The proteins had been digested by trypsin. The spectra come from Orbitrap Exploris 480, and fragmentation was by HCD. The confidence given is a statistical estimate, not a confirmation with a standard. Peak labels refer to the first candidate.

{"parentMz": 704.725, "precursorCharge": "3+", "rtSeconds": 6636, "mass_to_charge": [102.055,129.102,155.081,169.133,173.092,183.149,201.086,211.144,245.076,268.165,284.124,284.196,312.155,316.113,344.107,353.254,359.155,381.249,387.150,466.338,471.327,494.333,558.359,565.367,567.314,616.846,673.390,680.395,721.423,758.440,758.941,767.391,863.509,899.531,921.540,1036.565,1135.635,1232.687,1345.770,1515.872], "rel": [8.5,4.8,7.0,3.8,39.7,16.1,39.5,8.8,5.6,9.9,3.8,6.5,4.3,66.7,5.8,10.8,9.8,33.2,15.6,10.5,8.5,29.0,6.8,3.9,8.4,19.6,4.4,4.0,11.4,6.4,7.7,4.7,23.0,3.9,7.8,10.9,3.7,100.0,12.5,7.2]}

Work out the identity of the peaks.
471.327 → y4
558.359 → y5
721.423 → y6
921.540 → y8
1036.565 → y9
1135.635 → y10
1232.687 → y11
616.846 → y11++
1345.770 → y12
673.390 → y12++
1515.872 → y14
758.440 → y14++
863.509 → y16++
201.086 → b2
316.113 → b3
387.150 → b4
767.391 → b8
129.102 → y1-H2O
173.092 → a2
359.155 → a4
183.149 → PI-CO internal
211.144 → PI internal
245.076 → ED internal
268.165 → PIG internal
284.124 → DAP internal
284.196 → IGL internal
312.155 → PVD internal
381.249 → PIGL internal
494.333 → PIGLI internal
102.055 → Imm-E
758.941 → y14++ 13C

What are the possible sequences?
AEDAPIGLIPVDSLYSPVKK, probability 0.99

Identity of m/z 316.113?
m/z 316.113 is assigned as b3, that is, the first 3 residues (AED), charge 1+.

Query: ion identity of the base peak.
m/z 1232.687 is due to y11, that is, the last 11 residues (PVDSLYSPVKK), charge 1+.

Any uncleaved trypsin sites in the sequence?
1; cleavage was missed after K19.

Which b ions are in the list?
b2, b3, b4 and b8.